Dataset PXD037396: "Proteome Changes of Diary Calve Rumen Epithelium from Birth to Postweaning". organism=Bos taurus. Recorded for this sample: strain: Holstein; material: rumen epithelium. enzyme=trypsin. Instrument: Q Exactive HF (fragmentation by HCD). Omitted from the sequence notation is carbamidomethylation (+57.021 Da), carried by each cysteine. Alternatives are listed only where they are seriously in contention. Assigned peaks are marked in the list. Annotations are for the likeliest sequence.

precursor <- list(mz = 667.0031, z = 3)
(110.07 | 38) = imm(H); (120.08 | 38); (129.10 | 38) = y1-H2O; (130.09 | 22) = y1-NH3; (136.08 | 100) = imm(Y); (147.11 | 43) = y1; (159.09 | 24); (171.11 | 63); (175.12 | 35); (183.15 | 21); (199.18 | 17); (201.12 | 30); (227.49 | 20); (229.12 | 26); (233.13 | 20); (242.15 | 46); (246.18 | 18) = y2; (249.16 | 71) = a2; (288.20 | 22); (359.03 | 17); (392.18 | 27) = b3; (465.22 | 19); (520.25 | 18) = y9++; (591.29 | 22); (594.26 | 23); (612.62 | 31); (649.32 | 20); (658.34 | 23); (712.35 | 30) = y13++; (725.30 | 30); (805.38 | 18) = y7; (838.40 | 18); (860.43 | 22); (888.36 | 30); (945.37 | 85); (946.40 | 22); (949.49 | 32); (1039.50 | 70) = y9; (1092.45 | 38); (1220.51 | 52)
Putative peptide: YIDLAPTSVPHAVNCDVK [highly likely]
PTMs: only the fixed ones | Elemental formula: C88H139N23O28S | Calculated monoisotopic mass: 1997.9881 Da | Mass error: -0.3 ppm | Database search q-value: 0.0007 | From protein: Cytochrome P450 2E1 (CYP2C87, Q3SZK5) | Residues: 360-377 | Organism: Bos taurus | Measured neutral mass: 1997.987 Da
Probable second peptide in the scan: IGAFGYMECSAK (2+), giving b2 171.11, b3 242.15, y6 725.30, y7 888.36, y9 1092.45, y11 1220.51